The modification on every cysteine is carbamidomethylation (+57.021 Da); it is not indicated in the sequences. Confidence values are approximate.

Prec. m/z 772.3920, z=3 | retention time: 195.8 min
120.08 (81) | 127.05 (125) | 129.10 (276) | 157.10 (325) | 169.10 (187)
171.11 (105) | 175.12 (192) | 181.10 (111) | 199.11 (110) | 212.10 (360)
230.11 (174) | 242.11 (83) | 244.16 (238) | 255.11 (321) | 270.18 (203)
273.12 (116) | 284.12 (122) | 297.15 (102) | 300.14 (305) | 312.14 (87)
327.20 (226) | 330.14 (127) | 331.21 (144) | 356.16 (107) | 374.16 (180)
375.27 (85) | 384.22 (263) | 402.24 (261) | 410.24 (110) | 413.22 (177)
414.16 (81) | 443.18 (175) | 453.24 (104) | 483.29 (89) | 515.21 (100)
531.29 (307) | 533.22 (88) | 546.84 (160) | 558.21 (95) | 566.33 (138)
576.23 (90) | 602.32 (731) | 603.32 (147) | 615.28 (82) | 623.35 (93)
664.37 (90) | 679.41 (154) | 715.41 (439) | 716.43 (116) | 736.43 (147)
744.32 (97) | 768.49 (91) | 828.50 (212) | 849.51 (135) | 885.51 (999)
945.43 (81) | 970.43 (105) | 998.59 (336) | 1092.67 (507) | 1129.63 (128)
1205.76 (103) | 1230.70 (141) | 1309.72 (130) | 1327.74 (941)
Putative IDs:
1. [Carbamyl]-TQTSDPAMLPTMIGLLAEAGVR, probability 0.99
Calculated monoisotopic mass: 2314.1661 Da | Bond coverage: 15 of 21 | Species: Homo sapiens | Observed mass: 2314.154 Da
Identified fragments: 129.10 = internal GV-CO | 157.10 = internal GV | 169.10 = internal PA | 171.11 = internal IG | 175.12 = y1 | 181.10 = internal PT-H2O | 199.11 = internal PT | 212.10 = internal QT-H2O | 230.11 = internal QT | 255.11 = b2-H2O | 273.12 = b2 | 284.12 = internal DPA | 300.14 = internal PAM | 312.14 = internal PTM-H2O | 330.14 = internal PTM | 331.21 = y3 | 356.16 = b3-H2O | 374.16 = b3 | 402.24 = y4 | 413.22 = internal PAML | 443.18 = b4-H2O | 531.29 = y5 | 558.21 = b5-H2O | 576.23 = b5 | 602.32 = y6 | 664.37 = y13^2 | 715.41 = y7 | 744.32 = b7 | 828.50 = y8 | 885.51 = y9 | 970.43 = b9-H2O | 998.59 = y10 | 1129.63 = y11 | 1309.72 = y13-H2O | 1327.74 = y13

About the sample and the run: The sample analysed here came from Homo sapiens. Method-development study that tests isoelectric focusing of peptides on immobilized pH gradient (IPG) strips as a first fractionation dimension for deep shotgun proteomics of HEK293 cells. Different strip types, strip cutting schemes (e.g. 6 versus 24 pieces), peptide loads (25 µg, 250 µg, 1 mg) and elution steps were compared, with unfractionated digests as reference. Sample conditions: run type: fraction series; strain: HEK293; material: cells; dose: 1 mg peptide; fraction: 01. Proteolysis: trypsin. Which fragmentation method? HCD.